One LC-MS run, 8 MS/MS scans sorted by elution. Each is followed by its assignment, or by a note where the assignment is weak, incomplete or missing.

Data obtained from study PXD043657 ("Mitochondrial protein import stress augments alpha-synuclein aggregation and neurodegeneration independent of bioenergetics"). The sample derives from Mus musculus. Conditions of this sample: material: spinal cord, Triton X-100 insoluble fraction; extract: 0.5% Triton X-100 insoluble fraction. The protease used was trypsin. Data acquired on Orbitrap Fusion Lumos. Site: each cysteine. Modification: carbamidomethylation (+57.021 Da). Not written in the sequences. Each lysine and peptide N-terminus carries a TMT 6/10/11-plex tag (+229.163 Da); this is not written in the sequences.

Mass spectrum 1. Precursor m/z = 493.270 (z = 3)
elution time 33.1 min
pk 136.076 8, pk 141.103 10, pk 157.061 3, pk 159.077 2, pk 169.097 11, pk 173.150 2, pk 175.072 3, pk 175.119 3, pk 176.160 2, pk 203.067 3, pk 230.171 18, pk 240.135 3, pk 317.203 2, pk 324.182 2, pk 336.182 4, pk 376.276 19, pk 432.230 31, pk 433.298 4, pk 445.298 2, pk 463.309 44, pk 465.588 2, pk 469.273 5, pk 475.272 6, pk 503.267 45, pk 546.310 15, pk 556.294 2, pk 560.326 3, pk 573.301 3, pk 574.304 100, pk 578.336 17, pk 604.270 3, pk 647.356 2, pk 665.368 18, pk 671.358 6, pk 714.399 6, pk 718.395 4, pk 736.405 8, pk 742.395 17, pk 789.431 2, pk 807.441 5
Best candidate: SDAAPAASDSK
Probability correct: 0.99
Elemental formula: C56[13C]8H106N14[15N]2O23
Explained intensity: 92%
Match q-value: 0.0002
Residues whose order the peaks leave open: none
Peak annotations:
internal AP-CO	141.103
internal AS	159.077
internal AP	169.097
internal SD-CO	175.072
internal SD	203.067
tag ion	230.171
internal AAP	240.135
b(1)	317.203
y(4)-H2O^2	324.182
y(1)	376.276
b(2)	432.230
y(2)-H2O	445.298
y(2)	463.309
a(3)	475.272
b(3)	503.267
a(4)	546.310
b(4)-H2O	556.294
y(3)-H2O	560.326
b(4)	574.304
y(3)	578.336
y(4)-H2O	647.356
y(4)	665.368
b(5)	671.358
a(6)	714.399
y(5)-H2O	718.395
y(5)	736.405
b(6)	742.395
y(6)-H2O	789.431
y(6)	807.441

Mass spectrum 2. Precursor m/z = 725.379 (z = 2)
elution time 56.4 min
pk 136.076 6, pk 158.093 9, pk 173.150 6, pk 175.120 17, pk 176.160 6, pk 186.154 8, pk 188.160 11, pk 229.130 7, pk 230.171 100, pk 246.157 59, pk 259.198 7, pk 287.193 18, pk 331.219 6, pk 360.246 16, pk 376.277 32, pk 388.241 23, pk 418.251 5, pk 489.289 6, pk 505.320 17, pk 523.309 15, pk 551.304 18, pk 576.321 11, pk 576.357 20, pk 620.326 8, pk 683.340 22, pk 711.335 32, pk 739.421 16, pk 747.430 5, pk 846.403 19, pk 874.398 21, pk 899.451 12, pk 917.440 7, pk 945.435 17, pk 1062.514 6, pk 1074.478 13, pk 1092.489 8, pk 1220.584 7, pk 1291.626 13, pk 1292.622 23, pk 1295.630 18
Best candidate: GTYCYAEK
Probability correct: 0.99
Elemental formula: C59[13C]8H102N12[15N]2O19S
Explained intensity: 65%
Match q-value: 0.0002
Specificity: one end was not made by the enzyme
Residues whose order the peaks leave open: none
Peak annotations:
Imm-Y	136.076
tag ion	230.171
a(1)	259.198
b(1)	287.193
a(2)	360.246
y(1)	376.277
b(2)	388.241
y(2)	505.320
a(3)	523.309
b(3)	551.304
y(3)	576.357
a(4)	683.340
b(4)	711.335
y(4)	739.421
a(5)	846.403
b(5)	874.398
y(5)	899.451
a(6)	917.440
b(6)	945.435
y(6)	1062.514
b(7)	1074.478

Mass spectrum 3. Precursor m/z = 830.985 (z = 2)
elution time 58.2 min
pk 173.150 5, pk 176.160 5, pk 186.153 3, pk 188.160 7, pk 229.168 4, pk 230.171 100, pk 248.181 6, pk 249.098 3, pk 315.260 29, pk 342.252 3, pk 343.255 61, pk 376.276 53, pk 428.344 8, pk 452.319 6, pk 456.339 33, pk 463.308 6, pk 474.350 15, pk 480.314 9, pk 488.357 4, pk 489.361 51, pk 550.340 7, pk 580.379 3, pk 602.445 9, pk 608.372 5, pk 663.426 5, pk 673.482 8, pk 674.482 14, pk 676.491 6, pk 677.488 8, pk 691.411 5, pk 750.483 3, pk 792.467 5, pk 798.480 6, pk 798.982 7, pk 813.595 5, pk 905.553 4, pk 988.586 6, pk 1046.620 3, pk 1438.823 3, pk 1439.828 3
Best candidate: LHQM[Oxidation]IELSSK with an M+1 precursor
Probability correct: 0.99
Elemental formula: C67[13C]8H128N16[15N]2O21S
Explained intensity: 61%
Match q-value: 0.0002
Residues whose order the peaks leave open: none
Peak annotations:
tag ion	230.171
a(1)	315.260
b(1)	343.255
y(1)	376.276
a(2)	452.319
y(2)	463.308
b(2)	480.314
y(3)	550.340
a(3)	580.379
b(3)	608.372
y(4)	663.426
b(4)-CH4SO	691.411
y(5)	792.467
prec-CH4SO^2	798.480
prec-CH4SO^2 13C	798.982
y(6)	905.553
y(7)-CH4SO	988.586
b(7)-CH4SO	1046.620

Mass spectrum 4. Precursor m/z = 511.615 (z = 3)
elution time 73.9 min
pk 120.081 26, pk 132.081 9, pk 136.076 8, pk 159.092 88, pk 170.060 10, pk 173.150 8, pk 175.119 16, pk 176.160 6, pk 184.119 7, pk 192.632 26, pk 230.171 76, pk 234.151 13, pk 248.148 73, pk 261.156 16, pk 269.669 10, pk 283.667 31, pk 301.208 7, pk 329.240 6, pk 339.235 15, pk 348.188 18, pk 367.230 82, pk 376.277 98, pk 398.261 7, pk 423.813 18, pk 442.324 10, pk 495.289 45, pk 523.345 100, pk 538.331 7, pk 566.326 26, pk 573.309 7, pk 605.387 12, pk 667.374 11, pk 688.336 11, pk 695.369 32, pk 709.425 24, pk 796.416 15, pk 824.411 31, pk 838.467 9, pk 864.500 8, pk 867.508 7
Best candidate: HQAEEWFK
Probability correct: 0.99
Elemental formula: C66[13C]8H107N15[15N]2O18
Explained intensity: 79%
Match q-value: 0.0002
Specificity: one end was not made by the enzyme
Residues whose order the peaks leave open: none
Peak annotations:
Imm-F	120.081
Imm-W	159.092
b(1)^2	184.119
tag ion	230.171
b(2)^2	248.148
b(3)^2	283.667
a(1)	339.235
b(4)^2	348.188
b(1)	367.230
y(1)	376.277
b(2)	495.289
y(2)	523.345
a(3)	538.331
b(3)	566.326
a(4)	667.374
b(4)	695.369
y(3)	709.425
a(5)	796.416
b(5)	824.411
y(4)	838.467

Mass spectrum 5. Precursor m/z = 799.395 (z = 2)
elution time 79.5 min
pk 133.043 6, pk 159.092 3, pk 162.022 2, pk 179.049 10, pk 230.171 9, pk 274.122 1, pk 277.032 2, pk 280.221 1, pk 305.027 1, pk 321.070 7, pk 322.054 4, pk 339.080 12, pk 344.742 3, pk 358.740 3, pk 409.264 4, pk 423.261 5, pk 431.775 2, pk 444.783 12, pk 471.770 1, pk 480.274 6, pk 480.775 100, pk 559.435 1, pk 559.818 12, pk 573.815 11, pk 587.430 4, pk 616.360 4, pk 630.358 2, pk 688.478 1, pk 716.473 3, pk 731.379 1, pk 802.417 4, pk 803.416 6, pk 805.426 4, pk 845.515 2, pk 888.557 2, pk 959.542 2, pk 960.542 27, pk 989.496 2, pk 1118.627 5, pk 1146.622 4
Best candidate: KEEDWICC
Probability correct: 0.99
Elemental formula: C63[13C]8H110N14[15N]2O21S2
Explained intensity: 71%
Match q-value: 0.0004
Specificity: one end was not made by the enzyme
Residues whose order the peaks leave open: none
Peak annotations:
Imm-C(cam)	133.043
Imm-W	159.092
y(1)	179.049
tag ion	230.171
internal IC	274.122
y(2)-H2O	321.070
y(2)	339.080
b(4)-H2O^2	471.770
b(4)^2	480.775
a(1)	559.435
b(5)^2	573.815
b(1)	587.430
b(6)^2	630.358
a(2)	688.478
b(2)	716.473
b(3)	845.515
b(4)	960.542
a(5)	1118.627
b(5)	1146.622

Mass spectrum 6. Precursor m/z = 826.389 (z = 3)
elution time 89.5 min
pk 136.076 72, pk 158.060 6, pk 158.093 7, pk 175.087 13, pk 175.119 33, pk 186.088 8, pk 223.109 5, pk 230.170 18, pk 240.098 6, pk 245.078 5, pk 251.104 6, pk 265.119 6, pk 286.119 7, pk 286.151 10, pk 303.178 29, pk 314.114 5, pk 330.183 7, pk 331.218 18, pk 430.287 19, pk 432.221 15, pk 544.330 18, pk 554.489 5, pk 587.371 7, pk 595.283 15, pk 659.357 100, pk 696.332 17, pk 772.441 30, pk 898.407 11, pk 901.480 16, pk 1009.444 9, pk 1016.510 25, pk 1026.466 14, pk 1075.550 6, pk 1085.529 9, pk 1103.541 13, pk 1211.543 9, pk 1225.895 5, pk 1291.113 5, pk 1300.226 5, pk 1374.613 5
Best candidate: TVNDLEDSYGQQW[Oxidation]TYEQR
Probability correct: 0.90
Elemental formula: C104[13C]4H158N27[15N]O39
Explained intensity: 89%
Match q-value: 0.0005
Residues whose order the peaks leave open: G10-Q11
Peak annotations:
Imm-Y	136.076
y(1)-NH3	158.093
y(1)	175.119
internal GQ	186.088
internal SY-CO	223.109
tag ion	230.170
internal ED	245.078
internal SY	251.104
internal TY	265.119
y(2)-NH3	286.151
y(2)	303.178
b(1)	331.218
b(2)	430.287
y(3)	432.221
b(3)	544.330
y(4)	595.283
b(4)	659.357
y(5)	696.332
b(5)	772.441
y(6)	898.407
b(6)	901.480
y(7)-NH3	1009.444
b(7)	1016.510
y(7)	1026.466
a(8)	1075.550
b(8)-H2O	1085.529
b(8)	1103.541
y(9)	1211.543
y(10)	1374.613

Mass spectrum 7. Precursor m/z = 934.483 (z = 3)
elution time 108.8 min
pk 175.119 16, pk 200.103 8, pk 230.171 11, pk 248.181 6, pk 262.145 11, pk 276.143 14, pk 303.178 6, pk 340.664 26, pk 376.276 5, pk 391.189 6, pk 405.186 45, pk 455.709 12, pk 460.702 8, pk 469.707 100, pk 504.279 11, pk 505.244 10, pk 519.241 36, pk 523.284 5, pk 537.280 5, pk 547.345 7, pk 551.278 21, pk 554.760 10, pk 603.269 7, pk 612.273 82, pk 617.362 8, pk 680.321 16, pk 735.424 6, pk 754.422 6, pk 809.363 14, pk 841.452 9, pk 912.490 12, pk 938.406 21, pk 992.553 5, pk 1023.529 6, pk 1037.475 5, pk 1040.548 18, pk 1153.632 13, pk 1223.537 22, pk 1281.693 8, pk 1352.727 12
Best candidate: SN[Ammonia-loss]HEEEVADLLAQIQASHITVER
Probability correct: 0.70
Close rivals: other (prob. 0.30)
Peak annotations:
y(1)	175.119
internal AQ	200.103
tag ion	230.171
b(3)^2	276.143
b(4)^2	340.664
b(5)^2	405.186
b(6)-H2O^2	460.702
b(6)^2	469.707
y(4)	504.279
b(7)^2	519.241
a(3)	523.284
b(3)	551.278
b(8)^2	554.760
b(9)-H2O^2	603.269
b(9)^2	612.273
y(5)	617.362
b(4)	680.321
y(6)	754.422
b(5)	809.363
y(7)	841.452
y(8)	912.490
b(6)	938.406
y(9)-NH3	1023.529
b(7)	1037.475
y(9)	1040.548
y(10)	1153.632
b(9)	1223.537
y(11)	1281.693
y(12)	1352.727

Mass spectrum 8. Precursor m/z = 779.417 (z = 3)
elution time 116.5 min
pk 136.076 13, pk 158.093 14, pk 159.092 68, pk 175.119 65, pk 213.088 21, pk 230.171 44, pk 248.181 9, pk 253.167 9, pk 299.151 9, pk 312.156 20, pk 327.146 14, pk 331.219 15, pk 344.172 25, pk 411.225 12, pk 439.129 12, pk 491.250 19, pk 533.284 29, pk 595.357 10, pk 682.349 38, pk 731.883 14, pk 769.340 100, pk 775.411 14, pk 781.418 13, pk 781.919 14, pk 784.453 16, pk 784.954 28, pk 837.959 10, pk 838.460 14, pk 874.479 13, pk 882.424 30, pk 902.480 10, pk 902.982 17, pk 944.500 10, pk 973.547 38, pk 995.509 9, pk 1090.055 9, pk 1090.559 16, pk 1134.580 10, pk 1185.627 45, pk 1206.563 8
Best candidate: TCYDLLRPDVVLETAWR
Probability correct: 0.99
Elemental formula: C102[13C]4H167N26[15N]O30S
Explained intensity: 90%
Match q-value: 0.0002
Specificity: one end was not made by the enzyme
Residues whose order the peaks leave open: Y3-D4, P8-D9, T14-W16
Peak annotations:
Imm-Y	136.076
y(1)-NH3	158.093
Imm-W	159.092
y(1)	175.119
internal PD	213.088
tag ion	230.171
internal PDV	312.156
b(1)	331.219
y(2)-NH3	344.172
internal PDVV	411.225
internal CYD	439.129
b(2)	491.250
y(4)	533.284
b(9)^2	682.349
b(10)^2	731.883
b(4)	769.340
y(6)	775.411
b(11)^2	781.418
b(11)^2 13C	781.919
y(13)^2	784.453
y(13)^2 13C	784.954
b(12)^2	837.959
b(12)^2 13C	838.460
y(7)	874.479
b(5)	882.424
b(13)^2	902.480
b(13)^2 13C	902.982
b(14)-NH3^2	944.500
y(8)	973.547
b(6)	995.509
b(7)-NH3	1134.580
y(10)	1185.627